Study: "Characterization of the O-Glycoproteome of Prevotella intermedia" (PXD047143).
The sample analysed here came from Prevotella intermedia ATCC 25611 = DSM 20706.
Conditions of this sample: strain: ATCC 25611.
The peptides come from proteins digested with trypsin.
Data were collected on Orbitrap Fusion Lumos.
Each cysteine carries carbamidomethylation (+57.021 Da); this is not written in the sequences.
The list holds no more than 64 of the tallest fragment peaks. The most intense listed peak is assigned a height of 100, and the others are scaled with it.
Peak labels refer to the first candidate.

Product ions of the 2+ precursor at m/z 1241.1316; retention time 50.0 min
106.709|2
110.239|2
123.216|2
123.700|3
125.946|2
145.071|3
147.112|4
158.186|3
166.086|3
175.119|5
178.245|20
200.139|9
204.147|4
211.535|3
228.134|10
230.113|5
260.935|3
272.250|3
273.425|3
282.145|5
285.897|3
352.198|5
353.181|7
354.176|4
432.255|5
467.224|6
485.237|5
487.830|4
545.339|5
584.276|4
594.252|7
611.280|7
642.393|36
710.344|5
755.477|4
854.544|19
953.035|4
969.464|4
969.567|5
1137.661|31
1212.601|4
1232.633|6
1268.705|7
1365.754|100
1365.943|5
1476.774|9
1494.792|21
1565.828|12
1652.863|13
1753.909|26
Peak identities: 175.119 [y1+], 432.255 [y4+], 545.339 [y5+], 642.393 [y6+], 755.477 [y7+], 854.544 [y8+], 969.567 [y9+], 1137.661 [y11+], 1268.705 [y12+], 1365.754 [y13+], 1494.792 [y14+], 1565.828 [y15+], 1652.863 [y16+], 1753.909 [y17+], 228.134 [b2+], 485.237 [b5+], 1476.774 [y14-H2O+], 282.145 [b3-NH3+], 352.198 [b4-H2O+], 353.181 [b4-NH3+], 467.224 [b5-H2O+], 611.280 [b7-H2O+], 710.344 [b8-H2O+], 969.464 [b11-H2O+], 200.139 [a2+]
Potential peptides:
#1 QVAADGSVTSAEPMPADVLPIASVR	very high
Theoretical neutral mass: 2480.2581 Da | Cleavages seen: 16 of 24 | Measured neutral mass: 2480.249 Da